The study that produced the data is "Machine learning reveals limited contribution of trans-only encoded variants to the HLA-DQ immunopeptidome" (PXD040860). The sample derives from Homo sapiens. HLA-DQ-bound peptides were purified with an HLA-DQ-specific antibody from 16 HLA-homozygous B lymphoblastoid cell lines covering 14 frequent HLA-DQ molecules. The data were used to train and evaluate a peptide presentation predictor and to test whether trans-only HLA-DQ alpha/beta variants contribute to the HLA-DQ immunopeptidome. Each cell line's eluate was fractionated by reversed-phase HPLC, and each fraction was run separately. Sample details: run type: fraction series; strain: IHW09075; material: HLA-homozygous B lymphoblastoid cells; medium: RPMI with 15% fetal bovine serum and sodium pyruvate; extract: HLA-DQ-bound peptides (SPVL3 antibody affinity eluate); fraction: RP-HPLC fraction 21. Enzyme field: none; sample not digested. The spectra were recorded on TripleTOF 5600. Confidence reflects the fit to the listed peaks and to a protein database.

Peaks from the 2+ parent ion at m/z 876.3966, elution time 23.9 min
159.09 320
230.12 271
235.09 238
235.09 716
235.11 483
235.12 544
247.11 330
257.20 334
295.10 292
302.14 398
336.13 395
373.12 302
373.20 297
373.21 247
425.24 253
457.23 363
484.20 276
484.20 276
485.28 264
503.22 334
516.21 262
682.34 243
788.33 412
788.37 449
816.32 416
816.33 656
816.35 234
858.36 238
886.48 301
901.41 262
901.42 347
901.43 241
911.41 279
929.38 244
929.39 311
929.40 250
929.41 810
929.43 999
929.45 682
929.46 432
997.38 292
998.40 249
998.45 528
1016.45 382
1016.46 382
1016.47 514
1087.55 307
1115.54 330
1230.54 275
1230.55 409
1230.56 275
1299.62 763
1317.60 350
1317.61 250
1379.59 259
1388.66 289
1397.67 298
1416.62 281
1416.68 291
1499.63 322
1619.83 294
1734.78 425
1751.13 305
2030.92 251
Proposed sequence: EDRDNWISVDSVTSE (confidence 99%)
Modified residues: none
Molecular formula: C72H110N20O31
Calculated mass: 1750.7646 Da
Taxon: Homo sapiens
Fragment ions: 235.09 -> y2, 336.13 -> y3, 373.20 -> a3, 516.21 -> b4, 788.33 -> a6, 816.33 -> b6, 901.42 -> a7, 911.41 -> b7-H2O, 929.41 -> b7, 998.45 -> b8-H2O, 1016.45 -> b8, 1115.54 -> b9, 1230.54 -> b10, 1299.62 -> b11-H2O, 1317.60 -> b11, 1388.66 -> a12, 1416.62 -> b12, 1499.63 -> b13-H2O